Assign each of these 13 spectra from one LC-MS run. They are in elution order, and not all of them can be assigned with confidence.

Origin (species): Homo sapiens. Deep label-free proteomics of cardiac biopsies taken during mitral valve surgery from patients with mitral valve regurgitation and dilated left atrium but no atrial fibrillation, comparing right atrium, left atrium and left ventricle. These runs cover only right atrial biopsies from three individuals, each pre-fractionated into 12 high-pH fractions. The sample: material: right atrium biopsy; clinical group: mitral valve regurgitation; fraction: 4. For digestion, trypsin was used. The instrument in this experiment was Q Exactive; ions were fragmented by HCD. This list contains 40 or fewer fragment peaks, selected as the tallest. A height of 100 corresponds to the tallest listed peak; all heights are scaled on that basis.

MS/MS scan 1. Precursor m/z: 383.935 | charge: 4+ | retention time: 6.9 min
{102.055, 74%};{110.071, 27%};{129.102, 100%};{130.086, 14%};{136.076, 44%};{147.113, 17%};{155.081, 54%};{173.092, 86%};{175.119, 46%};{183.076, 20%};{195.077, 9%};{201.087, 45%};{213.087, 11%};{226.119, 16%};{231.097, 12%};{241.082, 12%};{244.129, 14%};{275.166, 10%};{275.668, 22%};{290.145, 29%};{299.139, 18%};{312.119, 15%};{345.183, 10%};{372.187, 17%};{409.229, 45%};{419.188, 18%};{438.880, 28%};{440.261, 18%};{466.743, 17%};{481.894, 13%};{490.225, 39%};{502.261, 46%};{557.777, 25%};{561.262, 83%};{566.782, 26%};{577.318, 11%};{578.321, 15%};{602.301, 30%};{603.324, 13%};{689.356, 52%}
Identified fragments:
y1 175.119
y2 290.145
y3 419.188
y4 490.225
y5 561.262
y6 689.356
y6(2+) 345.183
y7(2+) 409.229
y8(2+) 466.743
y9(2+) 502.261
y10(2+) 566.782
y11(2+) 602.301
b2 201.087
b11(2+) 557.777
b11(3+) 372.187
b2-18 183.076
b3-18 312.119
a2 173.092
internal DK 244.129
imm E 102.055
Interpretation: AEQ(deam)AEADKKAAEDR, probability 0.98
Modifications: deamidation on Q3 | Share of listed intensity explained: 61% | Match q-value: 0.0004

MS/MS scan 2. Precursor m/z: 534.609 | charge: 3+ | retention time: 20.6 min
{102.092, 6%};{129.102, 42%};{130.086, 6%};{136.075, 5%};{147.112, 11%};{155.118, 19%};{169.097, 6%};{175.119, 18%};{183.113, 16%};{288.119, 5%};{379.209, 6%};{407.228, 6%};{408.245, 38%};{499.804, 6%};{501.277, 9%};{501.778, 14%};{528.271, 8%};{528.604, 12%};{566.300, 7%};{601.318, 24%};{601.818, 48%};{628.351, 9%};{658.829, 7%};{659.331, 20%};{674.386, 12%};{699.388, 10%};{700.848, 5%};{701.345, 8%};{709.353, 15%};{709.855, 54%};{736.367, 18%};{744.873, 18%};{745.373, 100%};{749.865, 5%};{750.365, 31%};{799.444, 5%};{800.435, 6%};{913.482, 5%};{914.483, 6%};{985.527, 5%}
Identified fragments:
y1 175.119
y7 799.444
y9 985.527
y14(2+) 736.367
precursor-17(3+) 528.271
precursor-17(3+)+i 528.604
Interpretation: KM(ox)GPQGVSPTTEVPR via the M+2 peak, probability 0.25; or RQDTRSPTSAPTQR via the M+1 peak, probability 0.15; or ESKSNAATPTKGPEGK, probability 0.05
Another sequence also explains some of the peaks.

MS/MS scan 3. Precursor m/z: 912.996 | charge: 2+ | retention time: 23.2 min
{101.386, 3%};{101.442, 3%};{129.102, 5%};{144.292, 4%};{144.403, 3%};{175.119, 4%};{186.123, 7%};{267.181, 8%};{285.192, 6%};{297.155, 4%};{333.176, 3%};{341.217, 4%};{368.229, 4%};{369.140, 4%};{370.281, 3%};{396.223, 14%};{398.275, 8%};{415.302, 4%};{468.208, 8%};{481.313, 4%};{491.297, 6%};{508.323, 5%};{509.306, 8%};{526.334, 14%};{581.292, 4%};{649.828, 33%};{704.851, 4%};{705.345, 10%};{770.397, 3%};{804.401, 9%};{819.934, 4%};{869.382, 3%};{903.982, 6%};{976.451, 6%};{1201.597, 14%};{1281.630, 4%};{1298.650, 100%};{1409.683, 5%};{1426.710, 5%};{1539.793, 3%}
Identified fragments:
y1 175.119
y7 804.401
y9 976.451
y11 1201.597
y12 1298.650
y12(2+) 649.828
y13 1426.710
y14 1539.793
y14(2+) 770.397
y15(2+) 819.934
b2 186.123
b3 285.192
b4 398.275
b5 526.334
y12-17 1281.630
y13-17 1409.683
y13-18(2+) 704.851
b3-18 267.181
b5-18 508.323
b5-17 509.306
a4 370.281
precursor-17(2+) 903.982
internal VLQ 341.217
Interpretation: GKVLQPPKGDVAAEC(cam)VR via the M+1 peak, probability 0.99
Modifications: carbamidomethylation on C15 | Share of listed intensity explained: 75% | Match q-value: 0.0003

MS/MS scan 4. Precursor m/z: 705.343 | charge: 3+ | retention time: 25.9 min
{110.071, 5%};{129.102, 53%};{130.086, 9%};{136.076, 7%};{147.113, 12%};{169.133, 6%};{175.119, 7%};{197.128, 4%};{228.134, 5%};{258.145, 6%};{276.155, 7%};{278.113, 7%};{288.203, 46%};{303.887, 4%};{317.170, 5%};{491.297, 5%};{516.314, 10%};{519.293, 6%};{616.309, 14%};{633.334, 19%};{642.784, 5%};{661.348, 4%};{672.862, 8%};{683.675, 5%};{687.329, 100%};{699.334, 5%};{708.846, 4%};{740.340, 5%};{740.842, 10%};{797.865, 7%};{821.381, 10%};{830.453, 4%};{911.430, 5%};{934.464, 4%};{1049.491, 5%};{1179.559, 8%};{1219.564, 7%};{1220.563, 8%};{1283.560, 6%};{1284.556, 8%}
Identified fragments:
y1 147.113
y2 276.155
y5 661.348
y6 821.381
y7 934.464
y8 1049.491
y10 1283.560
y12(2+) 740.340
b4 519.293
b5 633.334
b5(2+) 317.170
y1-18 129.102
y1-17 130.086
y2-18 258.145
y10-64 1219.564
b5-17 616.309
a4 491.297
imm Y 136.076
y12(2+)+i 740.842
y10-64+i 1220.563
y10+i 1284.556
Interpretation: KYNINPVSM(ox)DIC(cam)KQEEK via the M+2 peak, probability 0.99
Modifications: oxidation on M9 and carbamidomethylation on C12 | Share of listed intensity explained: 46% | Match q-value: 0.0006

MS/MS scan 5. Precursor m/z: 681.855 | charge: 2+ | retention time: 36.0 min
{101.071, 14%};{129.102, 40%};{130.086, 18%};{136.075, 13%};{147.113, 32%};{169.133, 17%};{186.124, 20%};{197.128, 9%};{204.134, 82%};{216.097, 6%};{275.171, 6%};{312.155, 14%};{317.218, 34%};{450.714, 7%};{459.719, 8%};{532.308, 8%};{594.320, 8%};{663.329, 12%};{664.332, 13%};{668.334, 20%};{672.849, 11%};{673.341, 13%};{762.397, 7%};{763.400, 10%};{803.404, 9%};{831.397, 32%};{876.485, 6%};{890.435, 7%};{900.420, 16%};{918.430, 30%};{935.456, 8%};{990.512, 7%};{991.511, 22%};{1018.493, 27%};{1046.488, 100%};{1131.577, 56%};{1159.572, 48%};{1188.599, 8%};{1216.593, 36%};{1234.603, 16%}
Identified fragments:
y1 147.113
y2 204.134
y3 317.218
y5 532.308
b6 668.334
b7 831.397
b8 918.430
b8(2+) 459.719
b9 1046.488
b10 1159.572
b11 1216.593
y1-18 129.102
y1-17 130.086
y2-18 186.124
b8-18 900.420
b8-18(2+) 450.714
a7 803.404
a8 890.435
a9 1018.493
a10 1131.577
a11 1188.599
precursor-18(2+) 672.849
precursor-17(2+) 673.341
internal SQ 216.097
imm Q 101.071
imm Y 136.075
Interpretation: AD(-h2o)LRETYSQLGK, probability 0.50; or ADLRET(-h2o)YSQLGK, probability 0.25; or ADLRE(-h2o)TYSQLGK, probability 0.10
The peaks do not settle the modification site.

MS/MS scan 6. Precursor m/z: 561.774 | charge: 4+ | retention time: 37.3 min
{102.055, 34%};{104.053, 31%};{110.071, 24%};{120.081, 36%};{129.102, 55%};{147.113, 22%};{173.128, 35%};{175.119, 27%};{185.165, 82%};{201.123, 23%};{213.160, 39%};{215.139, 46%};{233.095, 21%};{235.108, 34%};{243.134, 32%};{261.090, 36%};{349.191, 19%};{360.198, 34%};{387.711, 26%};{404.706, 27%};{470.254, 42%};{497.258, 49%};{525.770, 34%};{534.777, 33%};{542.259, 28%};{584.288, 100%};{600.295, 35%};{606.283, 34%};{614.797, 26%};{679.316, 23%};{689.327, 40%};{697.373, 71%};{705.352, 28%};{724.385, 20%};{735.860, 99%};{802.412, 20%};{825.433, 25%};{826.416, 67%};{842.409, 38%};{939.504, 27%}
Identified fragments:
y1 175.119
y3 360.198
y4 497.258
y5 584.288
y6 697.373
y6(2+) 349.191
y7 826.416
y8 939.504
y8(2+) 470.254
y9(2+) 534.777
y10(2+) 600.295
b2(2+) 129.102
b6 689.327
b7 802.412
y7-18(2+) 404.706
y9-18(2+) 525.770
internal LS-28 173.128
internal LS 201.123
internal EI-28 215.139
internal ME-28 233.095
internal EI 243.134
internal ME 261.090
imm E 102.055
imm M 104.053
imm H 110.071
Interpretation: KKMEGDLNEMEIQ(deam)LSHANR, probability 0.98
Modifications: deamidation on Q13 | Share of listed intensity explained: 63% | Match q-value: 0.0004

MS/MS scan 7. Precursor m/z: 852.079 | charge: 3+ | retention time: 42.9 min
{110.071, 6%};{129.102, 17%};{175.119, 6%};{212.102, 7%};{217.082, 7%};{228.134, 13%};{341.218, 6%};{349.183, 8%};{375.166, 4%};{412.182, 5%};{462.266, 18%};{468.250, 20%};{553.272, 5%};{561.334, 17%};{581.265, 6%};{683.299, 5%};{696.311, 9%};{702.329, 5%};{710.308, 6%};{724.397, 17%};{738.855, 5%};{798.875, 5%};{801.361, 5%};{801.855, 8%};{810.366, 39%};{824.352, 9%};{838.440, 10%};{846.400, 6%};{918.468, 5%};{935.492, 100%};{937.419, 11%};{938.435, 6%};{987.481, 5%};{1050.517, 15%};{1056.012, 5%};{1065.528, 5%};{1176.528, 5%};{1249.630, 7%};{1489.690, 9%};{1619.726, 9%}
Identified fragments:
y1 175.119
y3 349.183
y4 462.266
y5 561.334
y6 724.397
y7 838.440
y8 935.492
y8(2+) 468.250
y9 1050.517
y14 1489.690
y18(2+) 987.481
y19(2+) 1056.012
b2 217.082
b5 581.265
b6 710.308
b7 824.352
b9 1065.528
b13(2+) 696.311
b15 1619.726
b15(2+) 810.366
y8-17 918.468
b15-18(2+) 801.361
b15-17(2+) 801.855
a5 553.272
precursor-17(3+) 846.400
internal PN 212.102
internal LN 228.134
internal PNY 375.166
imm H 110.071
Interpretation: TDLNHENLKGGD(-h2o)DLDPNYVLSSR, probability 0.45; or TDLNHENLKGGDD(-h2o)LDPNYVLSSR, probability 0.45
The peaks do not settle the modification site.

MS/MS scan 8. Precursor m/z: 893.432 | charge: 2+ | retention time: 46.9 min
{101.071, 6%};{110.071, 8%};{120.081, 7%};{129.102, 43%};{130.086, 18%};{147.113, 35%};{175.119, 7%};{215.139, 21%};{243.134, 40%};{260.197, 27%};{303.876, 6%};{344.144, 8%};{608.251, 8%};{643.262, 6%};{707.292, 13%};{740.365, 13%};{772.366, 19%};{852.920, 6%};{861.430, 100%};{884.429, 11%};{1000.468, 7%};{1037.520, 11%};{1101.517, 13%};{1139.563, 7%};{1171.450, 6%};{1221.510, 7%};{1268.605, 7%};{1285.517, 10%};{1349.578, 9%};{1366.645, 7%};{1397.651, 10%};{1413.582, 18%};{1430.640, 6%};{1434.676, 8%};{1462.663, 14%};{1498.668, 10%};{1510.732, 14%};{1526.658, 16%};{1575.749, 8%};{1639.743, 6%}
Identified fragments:
y1 147.113
y2 260.197
y8 1000.468
y9 1101.517
y12 1430.640
y13(2+) 772.366
b2 243.134
b11 1285.517
b12 1413.582
b13 1526.658
b14 1639.743
y1-18 129.102
y1-17 130.086
y9-64 1037.520
y12-64 1366.645
y13-64(2+) 740.365
b12-64 1349.578
b13-64 1462.663
b14-64 1575.749
a2 215.139
a13 1498.668
precursor-64(2+) 861.430
precursor-18(2+) 884.429
internal LDD 344.144
imm Q 101.071
Interpretation: LELDDVTSNM(ox)EQIIK with a sodium ion in place of a proton (+21.982 Da) (unlocalised), probability 0.90

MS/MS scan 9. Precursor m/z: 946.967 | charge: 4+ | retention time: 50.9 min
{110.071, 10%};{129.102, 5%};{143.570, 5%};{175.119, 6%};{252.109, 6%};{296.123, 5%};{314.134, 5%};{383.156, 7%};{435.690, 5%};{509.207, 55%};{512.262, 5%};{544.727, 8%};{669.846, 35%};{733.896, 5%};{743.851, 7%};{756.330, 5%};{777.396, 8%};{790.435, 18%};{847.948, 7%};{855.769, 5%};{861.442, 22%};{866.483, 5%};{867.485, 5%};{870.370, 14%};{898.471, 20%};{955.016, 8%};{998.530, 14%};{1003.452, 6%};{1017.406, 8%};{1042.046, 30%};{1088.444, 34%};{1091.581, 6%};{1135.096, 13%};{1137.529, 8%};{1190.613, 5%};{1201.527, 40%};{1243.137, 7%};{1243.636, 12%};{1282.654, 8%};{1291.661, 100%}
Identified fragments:
y1 175.119
y13(2+) 669.846
y14(2+) 733.896
y15(2+) 790.435
y16(2+) 847.948
y17(2+) 898.471
y18(2+) 955.016
y19(2+) 998.530
y20(2+) 1042.046
y21(2+) 1091.581
y22(2+) 1135.096
y24(2+) 1243.137
y25(2+) 1291.661
y25(3+) 861.442
b2 252.109
b4 512.262
b6 756.330
b7 870.370
b7(2+) 435.690
b8 1017.406
b8(2+) 509.207
b9 1088.444
b9(2+) 544.727
b10 1201.527
y23-18(2+) 1190.613
y25-18(2+) 1282.654
b10-64 1137.529
internal PSE-18 296.123
internal PSE 314.134
imm H 110.071
y24(2+)+i 1243.636
Interpretation: HNLFEDNM(ox)ALPSESVSSLTDLKPPTGSNQASPARR via the M+2 peak, probability 0.99
Modifications: oxidation on M8 | Share of listed intensity explained: 91% | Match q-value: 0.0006

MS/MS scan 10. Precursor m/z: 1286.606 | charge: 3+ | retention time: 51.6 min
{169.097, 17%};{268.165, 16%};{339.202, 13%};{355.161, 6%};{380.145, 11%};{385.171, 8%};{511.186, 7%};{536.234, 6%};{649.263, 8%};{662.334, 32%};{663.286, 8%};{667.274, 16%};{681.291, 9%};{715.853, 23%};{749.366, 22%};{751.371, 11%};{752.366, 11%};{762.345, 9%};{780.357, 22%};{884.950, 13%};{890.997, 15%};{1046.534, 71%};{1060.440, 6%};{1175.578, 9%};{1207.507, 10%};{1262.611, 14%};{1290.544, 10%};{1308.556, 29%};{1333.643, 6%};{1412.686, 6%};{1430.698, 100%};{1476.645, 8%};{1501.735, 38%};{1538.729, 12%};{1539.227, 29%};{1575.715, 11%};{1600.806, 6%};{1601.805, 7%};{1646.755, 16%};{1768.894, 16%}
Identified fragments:
y6 662.334
y7 749.366
y10 1046.534
y11 1175.578
y12 1262.611
y13 1333.643
y14 1430.698
y14(2+) 715.853
y15 1501.735
y15(2+) 751.371
y16 1600.806
y18 1768.894
y18(2+) 884.950
y30(2+) 1538.729
b5 536.234
b6 667.274
b7 780.357
y14-18 1412.686
b4-18 355.161
b6-18 649.263
b7-18 762.345
a7 752.366
internal PA 169.097
internal PAV 268.165
internal PAVA 339.202
internal SEY 380.145
internal PASE 385.171
internal SEYM 511.186
y30(2+)+i 1539.227
y16+i 1601.805
Interpretation: GVSEYMIPSEEKEDTGSFTPAVAPASEPSLSPSTTEK via the M+2 peak, probability 0.90
Modifications: none | Share of listed intensity explained: 82% | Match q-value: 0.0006

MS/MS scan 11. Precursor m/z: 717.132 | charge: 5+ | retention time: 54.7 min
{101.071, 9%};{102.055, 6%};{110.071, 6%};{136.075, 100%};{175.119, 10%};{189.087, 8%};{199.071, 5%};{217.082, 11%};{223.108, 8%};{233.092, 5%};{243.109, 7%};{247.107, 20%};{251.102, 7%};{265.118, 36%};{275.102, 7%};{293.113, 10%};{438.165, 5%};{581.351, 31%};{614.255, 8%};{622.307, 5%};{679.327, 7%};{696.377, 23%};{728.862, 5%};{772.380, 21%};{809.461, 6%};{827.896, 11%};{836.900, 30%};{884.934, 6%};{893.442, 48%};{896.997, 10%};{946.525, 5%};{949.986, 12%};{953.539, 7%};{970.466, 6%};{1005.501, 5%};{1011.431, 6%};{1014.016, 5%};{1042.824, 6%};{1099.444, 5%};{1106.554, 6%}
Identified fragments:
y1 175.119
y13(2+) 772.380
y14(2+) 836.900
y15(2+) 893.442
y16(2+) 949.986
y17(2+) 1014.016
y27(3+) 1042.824
b2 293.113
y14-18(2+) 827.896
y15-17(2+) 884.934
y17-17(2+) 1005.501
b2-18 275.102
b3-18 438.165
b17-17(2+) 1011.431
a1 102.055
a2 265.118
internal SE-28 189.087
internal SE-18 199.071
internal SE 217.082
internal YS-28 223.108
internal YS-18 233.092
internal YS 251.102
imm Q 101.071
imm H 110.071
imm Y 136.075
Interpretation: EYYSEADASHC(cam)IQ(deam)QILEAVLHC(cam)HQMGVVHR, probability 0.60; or EYYSEADASHC(cam)IQQILEAVLHC(cam)HQMGVVHR via the M+1 peak, probability 0.10; or EYYSEADASHC(cam)IQQ(deam)ILEAVLHC(cam)HQMGVVHR, probability 0.10

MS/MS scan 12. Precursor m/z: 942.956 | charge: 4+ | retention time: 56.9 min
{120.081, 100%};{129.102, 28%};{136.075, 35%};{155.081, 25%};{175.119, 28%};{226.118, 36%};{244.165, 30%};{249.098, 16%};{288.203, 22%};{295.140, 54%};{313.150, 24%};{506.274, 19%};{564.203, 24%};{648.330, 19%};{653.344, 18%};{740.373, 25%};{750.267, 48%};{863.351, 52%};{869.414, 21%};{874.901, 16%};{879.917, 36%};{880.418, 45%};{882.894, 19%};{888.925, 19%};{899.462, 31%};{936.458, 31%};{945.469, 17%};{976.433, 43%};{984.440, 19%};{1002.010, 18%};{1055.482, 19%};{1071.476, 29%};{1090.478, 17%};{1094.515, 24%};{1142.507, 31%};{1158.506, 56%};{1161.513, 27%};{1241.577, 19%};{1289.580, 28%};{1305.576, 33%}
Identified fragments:
y1 175.119
y2 288.203
y9 1055.482
y10 1142.507
y11 1289.580
y16(2+) 874.901
b2-18 249.098
b5-18 564.203
b7-18 750.267
b8-18 863.351
b9-18 976.433
b10-18 1090.478
b11-18 1161.513
b17-18(2+) 888.925
b18-18(2+) 945.469
b19-18(2+) 1002.010
internal PG 155.081
internal PGA 226.118
internal PGAS 313.150
imm F 120.081
Interpretation: Q(deam)HEADADLINAGKETVTILPGASFFSSDESFAMIR, probability 0.55

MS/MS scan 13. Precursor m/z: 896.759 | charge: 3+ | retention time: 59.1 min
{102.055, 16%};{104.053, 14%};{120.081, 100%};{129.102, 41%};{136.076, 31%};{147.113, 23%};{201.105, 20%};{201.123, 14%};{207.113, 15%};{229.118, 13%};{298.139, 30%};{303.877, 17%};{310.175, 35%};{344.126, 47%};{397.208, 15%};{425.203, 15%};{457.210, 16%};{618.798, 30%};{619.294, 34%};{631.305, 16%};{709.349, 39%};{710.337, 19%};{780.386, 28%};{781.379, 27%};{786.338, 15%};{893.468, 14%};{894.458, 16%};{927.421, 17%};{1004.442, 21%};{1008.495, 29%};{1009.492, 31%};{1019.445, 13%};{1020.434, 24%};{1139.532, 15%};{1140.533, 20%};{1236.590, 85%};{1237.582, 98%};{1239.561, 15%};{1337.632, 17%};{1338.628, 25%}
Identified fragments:
y1 147.113
y2 310.175
y3 425.203
y6 709.349
y7 780.386
y8 893.468
y9 1008.495
y10 1139.532
y11 1236.590
y11(2+) 618.798
y12 1337.632
b6 631.305
b9 1020.434
y1-18 129.102
a2 207.113
internal EV-28 201.123
internal EV 229.118
internal PAE 298.139
internal PMD 344.126
internal PAEV 397.208
internal PMDL 457.210
imm E 102.055
imm M 104.053
imm F 120.081
imm Y 136.076
y11(2+)+i 619.294
y9+i 1009.492
y10+i 1140.533
y12+i 1338.628
Interpretation: FSPAEVEQ(deam)MFALTPMDLAGNIDYK, probability 0.50; or FSPAEVEQMFALTPMDLAGNIDYK via the M+1 peak, probability 0.35
Deamidation and a 13C precursor both add about 1 Da.